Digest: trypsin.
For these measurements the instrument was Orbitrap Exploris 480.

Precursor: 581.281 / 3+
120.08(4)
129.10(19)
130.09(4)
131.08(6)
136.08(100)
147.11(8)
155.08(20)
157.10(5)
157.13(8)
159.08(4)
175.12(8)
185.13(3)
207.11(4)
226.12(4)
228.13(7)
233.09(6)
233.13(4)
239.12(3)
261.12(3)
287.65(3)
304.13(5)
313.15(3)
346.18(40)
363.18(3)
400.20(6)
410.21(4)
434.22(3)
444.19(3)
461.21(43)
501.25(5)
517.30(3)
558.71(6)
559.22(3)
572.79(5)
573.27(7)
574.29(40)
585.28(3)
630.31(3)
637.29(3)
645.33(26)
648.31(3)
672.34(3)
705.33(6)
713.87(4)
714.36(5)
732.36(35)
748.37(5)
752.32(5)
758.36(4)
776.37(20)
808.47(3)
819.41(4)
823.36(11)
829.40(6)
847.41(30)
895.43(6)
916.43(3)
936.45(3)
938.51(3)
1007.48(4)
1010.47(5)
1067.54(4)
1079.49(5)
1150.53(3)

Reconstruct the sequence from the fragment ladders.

For precursor m/z 581.281 and charge 3+: neutral mass 1740.821 Da.

Take water plus a proton (19.018) as the start and read the y series from the C-terminus:
y1 175.12: +156.10 = R
y3 346.18: +171.06 = a gap, perhaps G + N
y4 461.21: +115.03 = D
y5 574.29: +113.08 = L/I
y6 645.33: +71.04 = A
y7 732.36: +87.03 = S
y8 895.43: +163.07 = Y
Intact peptide (MH+) less the final y ion: 846.40 = a gap that this step does not resolve

Beginning at a proton (1.007), read the b ions from the N-terminus:
b ion 400.20: +399.19 = a gap that this step does not resolve
b ion 501.25: +101.05 = T
b ion 648.31: +147.06 = F
b ion 705.33: +57.02 = G
b ion 776.37: +71.04 = A
b ion 847.41: +71.04 = A
b ion 1010.47: +163.06 = Y

Sequence with mass gaps: [399.19]TFGAAYSALD[171.06]R. L = Leu or Ile.

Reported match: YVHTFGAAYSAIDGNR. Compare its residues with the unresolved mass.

399.19: YVH, 399.191 by calculation
171.06: GN, 171.064 by calculation
Total: 1740.822 Da calculated, 1740.821 Da from the precursor.

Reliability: 0.99
Peak labels: 175.12 = y1+ +R; 346.18 = y3+ +GN; 461.21 = y4+ +D; 574.29 = y5+ +I; 287.65 = y5++; 645.33 = y6+ +A; 732.36 = y7+ +S; 895.43 = y8+ +Y; 400.20 = b3+ +YVH; 501.25 = b4+ +T; 648.31 = b5+ +F; 705.33 = b6+ +G; 776.37 = b7+ +A; 847.41 = b8+ +A; 1010.47 = b9+ +Y; 444.19 = y4-NH3+; 630.31 = b5-H2O+; 758.36 = b7-H2O+; 829.40 = b8-H2O+; 1079.49 = b10-H2O+; 1150.53 = b11-H2O+; 819.41 = a8+; 131.08 = int. SA-CO; 157.13 = int. AI-CO; 159.08 = int. SA; 185.13 = int. AI; 239.12 = int. HT; 120.08 = immonium F; 136.08 = immonium Y